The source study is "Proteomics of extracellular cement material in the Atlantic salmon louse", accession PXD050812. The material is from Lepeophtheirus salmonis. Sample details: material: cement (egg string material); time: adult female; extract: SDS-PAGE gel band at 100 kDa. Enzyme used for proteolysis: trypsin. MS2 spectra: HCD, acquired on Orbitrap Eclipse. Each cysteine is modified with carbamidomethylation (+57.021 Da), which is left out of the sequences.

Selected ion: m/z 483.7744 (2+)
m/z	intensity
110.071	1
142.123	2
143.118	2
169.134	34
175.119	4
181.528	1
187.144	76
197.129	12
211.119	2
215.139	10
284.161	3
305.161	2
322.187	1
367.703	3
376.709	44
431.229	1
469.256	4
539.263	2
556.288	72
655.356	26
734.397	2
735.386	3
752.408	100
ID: TIPVSFFR, confident
Modifications: none | Calculated mass: 965.5335 Da | Matched intensity: 90% | Precursor neutral mass: 965.534 Da | Residues the ladder does not order: T1-I2
Matched peaks: 175.119 is y1, 322.187 is y2, 469.256 is y3, 556.288 is y4, 655.356 is y5, 752.408 is y6, 376.709 is y6^2+, 215.139 is b2, 305.161 is y2-NH3, 539.263 is y4-NH3, 734.397 is y6-H2O, 735.386 is y6-NH3, 367.703 is y6-H2O^2+, 197.129 is b2-H2O, 187.144 is a2, 284.161 is int. PVS, 431.229 is int. PVSF